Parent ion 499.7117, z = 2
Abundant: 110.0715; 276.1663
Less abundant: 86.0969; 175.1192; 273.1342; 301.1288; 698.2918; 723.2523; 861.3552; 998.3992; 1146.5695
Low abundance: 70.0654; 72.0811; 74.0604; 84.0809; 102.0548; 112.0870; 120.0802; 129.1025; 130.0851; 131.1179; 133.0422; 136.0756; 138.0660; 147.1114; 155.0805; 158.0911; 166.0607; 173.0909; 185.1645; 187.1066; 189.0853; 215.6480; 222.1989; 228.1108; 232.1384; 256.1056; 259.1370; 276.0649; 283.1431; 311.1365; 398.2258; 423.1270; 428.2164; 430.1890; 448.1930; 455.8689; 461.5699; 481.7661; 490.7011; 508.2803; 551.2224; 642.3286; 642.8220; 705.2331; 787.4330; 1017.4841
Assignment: HYFC[Carbamidomethyl]DTR
Estimated probability: 99%
Other candidates: none
Molecular formula: C43H59N13O13S
Theoretical neutral mass: 997.4076 Da
Matched intensity: 73%
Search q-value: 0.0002
Observed mass: 997.409 Da
Residues the ladder does not order: C4-D5
Labelled peaks: 110.0715: imm. H; 276.1663: y(2)+; 301.1288: b(2)+; 273.1342: a(2)+; 698.2918: y(5)+; 861.3552: y(6)+; 723.2523: b(5)+; 175.1192: y(1)+; 430.1890: b(3)-H2O+; 551.2224: y(4)+; 136.0756: imm. Y; 158.0911: y(1)-NH3+; 74.0604: imm. T; 490.7011: parent-H2O++; 120.0802: imm. F; 259.1370: y(2)-NH3+; 448.1930: b(3)+; 311.1365: YF internal; 112.0870: imm. R-NH3; 283.1431: YF-CO internal; 133.0422: imm. C(cam); 276.0649: C[Carbamidomethyl]D internal

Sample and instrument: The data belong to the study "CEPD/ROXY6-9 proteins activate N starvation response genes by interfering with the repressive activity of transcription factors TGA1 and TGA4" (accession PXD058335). In terms of species, the sample is from Arabidopsis thaliana. Recorded for this sample: strain: Col-0; material: root; treatment: biotin 150 µM, 1 h; extract: streptavidin pull-down of biotinylated proteins. Digestion was done with trypsin. Instrument for these spectra: Q Exactive HF. The software merged each recognised isotope cluster into one peak at charge 1.